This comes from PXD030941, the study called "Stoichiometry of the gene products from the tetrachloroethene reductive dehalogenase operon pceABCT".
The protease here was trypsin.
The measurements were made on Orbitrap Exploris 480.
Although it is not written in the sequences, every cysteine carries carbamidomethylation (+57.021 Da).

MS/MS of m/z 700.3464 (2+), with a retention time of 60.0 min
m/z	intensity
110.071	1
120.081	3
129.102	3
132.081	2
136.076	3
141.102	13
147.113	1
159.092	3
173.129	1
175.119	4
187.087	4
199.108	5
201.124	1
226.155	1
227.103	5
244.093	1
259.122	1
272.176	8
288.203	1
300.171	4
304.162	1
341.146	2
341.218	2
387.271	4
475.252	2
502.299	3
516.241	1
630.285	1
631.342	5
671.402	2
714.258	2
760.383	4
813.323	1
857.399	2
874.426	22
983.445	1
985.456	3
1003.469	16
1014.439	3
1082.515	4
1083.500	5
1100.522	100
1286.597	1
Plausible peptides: {"LWPENEEDVLR": "near certain, 99%"}
Elemental formula: C62H94N16O21
Calculated monoisotopic mass: 1398.6779 Da
Precursor mass error: +0.2 ppm
Explained intensity: 80%
Bond coverage: 10 of 10
Order not fixed by the main ion series: none
Peak identities: immonium W at 159.092, y1 at 175.119, int PE-CO at 199.108, int PE at 227.103, int EN at 244.093, a2 at 272.176, y2 at 288.203, b2 at 300.171, int PEN at 341.146, y3 at 387.271, y4 at 502.299, y5 at 631.342, int PENEED at 714.258, y6 at 760.383, y7-NH3 at 857.399, y7 at 874.426, y8-H2O at 985.456, y8 at 1003.469, y9-H2O at 1082.515, y9-NH3 at 1083.500, y9 at 1100.522, y10 at 1286.597